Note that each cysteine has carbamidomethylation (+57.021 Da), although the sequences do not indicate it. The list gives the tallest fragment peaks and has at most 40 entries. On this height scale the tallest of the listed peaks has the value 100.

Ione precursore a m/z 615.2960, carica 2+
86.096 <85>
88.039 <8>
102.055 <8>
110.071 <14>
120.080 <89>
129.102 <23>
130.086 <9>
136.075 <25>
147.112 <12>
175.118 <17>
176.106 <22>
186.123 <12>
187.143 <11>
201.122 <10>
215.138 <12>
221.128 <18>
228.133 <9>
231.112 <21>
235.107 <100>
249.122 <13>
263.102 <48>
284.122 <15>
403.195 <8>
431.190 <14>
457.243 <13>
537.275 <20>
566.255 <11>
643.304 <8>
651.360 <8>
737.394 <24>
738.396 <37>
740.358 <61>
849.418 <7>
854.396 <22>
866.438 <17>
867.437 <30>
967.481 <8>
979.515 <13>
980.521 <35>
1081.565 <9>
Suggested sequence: DFLNPGEFYK, confident
Mods: none; Theoretical neutral mass: 1228.5764 Da; Error: +0.8 ppm
Annotated peaks:
235.107  a2+
120.080  F immonium
86.096  L/I immonium
740.358  y6+
263.102  b2+
136.075  Y immonium
129.102  y1-H2O+
854.396  y7+
284.122  internal-PGE
431.190  internal-PGEF
457.243  y3+
147.112  y1+
228.133  internal-LN
130.086  y1-NH3+
643.304  y5+
102.055  E immonium
88.039  a1+
967.481  y8+

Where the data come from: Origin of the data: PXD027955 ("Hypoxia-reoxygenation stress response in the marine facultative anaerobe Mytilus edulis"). Sample species: Mytilus edulis. Conditions of this sample: material: digestive gland mitochondria; extract: phosphoprotein enrichment; treatment: normoxic control. The proteins were cleaved with trypsin. Tandem mass spectra were obtained on Q Exactive.